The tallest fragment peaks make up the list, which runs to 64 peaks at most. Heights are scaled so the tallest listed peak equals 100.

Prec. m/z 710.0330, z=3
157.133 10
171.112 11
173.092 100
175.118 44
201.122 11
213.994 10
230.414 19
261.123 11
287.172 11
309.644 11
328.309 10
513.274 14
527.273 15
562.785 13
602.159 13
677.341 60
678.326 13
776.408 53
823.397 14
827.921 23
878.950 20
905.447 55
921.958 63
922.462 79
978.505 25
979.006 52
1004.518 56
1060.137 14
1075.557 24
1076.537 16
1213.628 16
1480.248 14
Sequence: TALSTANKEHAVEVC[Carbamidomethyl]TGALR
Reliability: high, 90%
Other possibilities: nothing close
Chemical formula: C88H150N28O31S
Monoisotopic mass: 2127.0743 Da
Share of listed intensity explained: 76%
Backbone bonds with an ion: 9 of 19
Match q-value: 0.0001
Observed mass: 2127.077 Da
Residues the ladder does not order: T1-A2, S4-T5, A6-H10, C15-L19
Fragment matches: 171.112 (int(AV)), 173.092 (b2), 175.118 (y1), 201.122 (int(LS)), 527.273 (b10²⁺), 562.785 (b11²⁺), 677.341 (y6), 776.408 (y7), 827.921 (y15²⁺), 905.447 (y8), 921.958 (y17²⁺), 922.462 (y17²⁺+i), 978.505 (y18²⁺), 979.006 (y18²⁺+i), 1004.518 (y9), 1075.557 (y10)

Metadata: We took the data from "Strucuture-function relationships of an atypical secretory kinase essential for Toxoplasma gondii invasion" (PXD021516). Organism: Toxoplasma gondii GT1. The enzyme used for digestion was trypsin. Instrument of acquisition: Q Exactive Plus.